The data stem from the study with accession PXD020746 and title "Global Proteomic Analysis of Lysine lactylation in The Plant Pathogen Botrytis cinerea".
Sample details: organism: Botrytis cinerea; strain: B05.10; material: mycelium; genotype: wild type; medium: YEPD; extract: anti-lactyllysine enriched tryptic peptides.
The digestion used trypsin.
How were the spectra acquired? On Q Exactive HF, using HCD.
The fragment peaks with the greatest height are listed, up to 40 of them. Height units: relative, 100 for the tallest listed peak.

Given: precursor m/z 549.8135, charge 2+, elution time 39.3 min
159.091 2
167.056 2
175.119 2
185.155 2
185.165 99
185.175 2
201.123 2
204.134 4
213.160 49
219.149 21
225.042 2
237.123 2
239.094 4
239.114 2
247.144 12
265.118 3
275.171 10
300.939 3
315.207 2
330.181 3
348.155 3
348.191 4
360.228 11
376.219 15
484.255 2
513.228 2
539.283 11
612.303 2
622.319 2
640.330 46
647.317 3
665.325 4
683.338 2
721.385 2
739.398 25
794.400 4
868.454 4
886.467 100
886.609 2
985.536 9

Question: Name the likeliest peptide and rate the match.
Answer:
  IVFVTYTAGK | 99%

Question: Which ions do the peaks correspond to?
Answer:
- 886.467: y8+
- 185.165: a2+
- 213.160: b2+
- 640.330: y6+
- 739.398: y7+
- 219.149: internal-VF-CO
- 376.219: y4+
- 247.144: internal-VF
- 539.283: y5+
- 360.228: b3+
- 275.171: y3+
- 985.536: y9+
- 868.454: y8-H2O+
- 204.134: y2+
- 348.191: internal-FVT
- 330.181: internal-FVT-H2O
- 265.118: internal-TY
- 201.123: internal-VT
- 622.319: y6-H2O+
- 721.385: y7-H2O+
- 237.123: internal-TY-CO

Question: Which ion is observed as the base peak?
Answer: For m/z 886.467, the assignment is y8+: the last 8 residues (FVTYTAGK), charge 1+.